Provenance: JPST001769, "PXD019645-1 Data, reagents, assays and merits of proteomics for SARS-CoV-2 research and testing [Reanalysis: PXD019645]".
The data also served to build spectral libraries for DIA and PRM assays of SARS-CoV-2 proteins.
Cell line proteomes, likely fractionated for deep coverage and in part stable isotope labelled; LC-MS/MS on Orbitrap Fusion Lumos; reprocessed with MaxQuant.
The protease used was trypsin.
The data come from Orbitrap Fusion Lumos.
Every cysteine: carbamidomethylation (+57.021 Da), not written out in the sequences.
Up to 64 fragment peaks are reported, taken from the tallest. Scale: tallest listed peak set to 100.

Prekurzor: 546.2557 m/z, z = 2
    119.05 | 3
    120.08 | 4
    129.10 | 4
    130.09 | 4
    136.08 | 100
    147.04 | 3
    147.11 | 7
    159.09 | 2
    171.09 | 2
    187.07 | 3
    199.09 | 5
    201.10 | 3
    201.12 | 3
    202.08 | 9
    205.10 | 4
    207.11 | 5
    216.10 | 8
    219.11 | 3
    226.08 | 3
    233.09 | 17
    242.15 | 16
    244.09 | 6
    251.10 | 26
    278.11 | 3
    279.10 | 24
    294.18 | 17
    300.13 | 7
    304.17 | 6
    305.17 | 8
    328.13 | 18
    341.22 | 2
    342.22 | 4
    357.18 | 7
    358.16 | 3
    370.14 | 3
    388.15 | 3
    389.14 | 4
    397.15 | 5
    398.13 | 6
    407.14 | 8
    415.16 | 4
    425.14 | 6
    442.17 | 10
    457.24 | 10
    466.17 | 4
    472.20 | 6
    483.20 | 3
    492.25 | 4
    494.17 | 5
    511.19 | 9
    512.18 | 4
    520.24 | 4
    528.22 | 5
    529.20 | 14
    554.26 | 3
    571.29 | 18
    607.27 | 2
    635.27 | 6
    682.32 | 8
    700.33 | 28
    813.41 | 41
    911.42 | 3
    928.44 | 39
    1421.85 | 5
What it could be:
* YDIYFADGK (confidence 95%)
Modifications: none | Molecular formula: C52H70N10O16 | Precursor mass error: -0.3 ppm | Intensity explained: 50% | Cleavages seen: 4 of 8 | Order not shown by the fragments: Y4-G8
What each peak is: 120.08 -> imm(F); 129.10 -> y1-H2O; 130.09 -> y1-NH3; 136.08 -> imm(Y); 147.11 -> y1; 187.07 -> internal-AD; 244.09 -> internal-ADG; 251.10 -> a2; 279.10 -> b2; 520.24 -> y5-NH3; 682.32 -> y6-H2O; 700.33 -> y6; 813.41 -> y7; 911.42 -> y8-NH3; 928.44 -> y8